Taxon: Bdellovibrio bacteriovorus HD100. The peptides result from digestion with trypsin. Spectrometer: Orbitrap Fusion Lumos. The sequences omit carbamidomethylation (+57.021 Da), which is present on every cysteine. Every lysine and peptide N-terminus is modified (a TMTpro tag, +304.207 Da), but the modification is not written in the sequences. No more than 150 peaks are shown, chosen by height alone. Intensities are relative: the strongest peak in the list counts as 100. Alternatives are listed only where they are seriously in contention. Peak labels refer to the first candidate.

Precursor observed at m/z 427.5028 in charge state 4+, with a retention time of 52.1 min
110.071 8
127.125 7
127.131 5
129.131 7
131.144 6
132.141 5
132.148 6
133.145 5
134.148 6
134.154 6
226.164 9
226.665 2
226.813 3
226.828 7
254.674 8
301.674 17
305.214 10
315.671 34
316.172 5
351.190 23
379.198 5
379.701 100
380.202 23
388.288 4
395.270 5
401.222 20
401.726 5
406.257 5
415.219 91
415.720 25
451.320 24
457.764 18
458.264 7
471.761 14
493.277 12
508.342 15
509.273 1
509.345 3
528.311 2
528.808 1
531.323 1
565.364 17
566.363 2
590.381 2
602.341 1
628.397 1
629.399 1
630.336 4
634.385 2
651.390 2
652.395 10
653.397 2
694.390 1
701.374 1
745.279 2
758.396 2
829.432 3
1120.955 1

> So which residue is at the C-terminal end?
Lysine, symbol K.

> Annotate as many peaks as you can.
110.071 immonium H
127.125 reporter ion
127.131 reporter ion
129.131 reporter ion
131.144 reporter ion
132.141 reporter ion
132.148 reporter ion
133.145 reporter ion
134.148 reporter ion
134.154 reporter ion
226.164 y1^2
226.665 y1^2 iso1
254.674 y2^2
305.214 intact tag
315.671 b3^2
316.172 b3^2 iso1
351.190 b4^2
379.701 b5^2
380.202 b5^2 iso1
415.219 b6^2
415.720 b6^2 iso1
451.320 y1
471.761 b7^2
493.277 b2
508.342 y2
509.345 y2 iso1
565.364 y3
566.363 y3 iso1
602.341 a3
630.336 b3
634.385 y4-H2O
652.395 y4
653.397 y4 iso1
701.374 b4
758.396 b5
829.432 b6

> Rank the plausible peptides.
MGHAGAIISGGK [99%]

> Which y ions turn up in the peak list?
y1, y2, y3 and y4.

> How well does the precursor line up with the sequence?
The mass error is +1.5 ppm, as the calculated m/z is 427.5021.

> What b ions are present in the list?
b2, b3, b4, b5, b6 and b7.

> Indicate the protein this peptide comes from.
Succinate--CoA ligase [ADP-forming] subunit alpha (sucD, Q6MGW0), residues 245 to 256.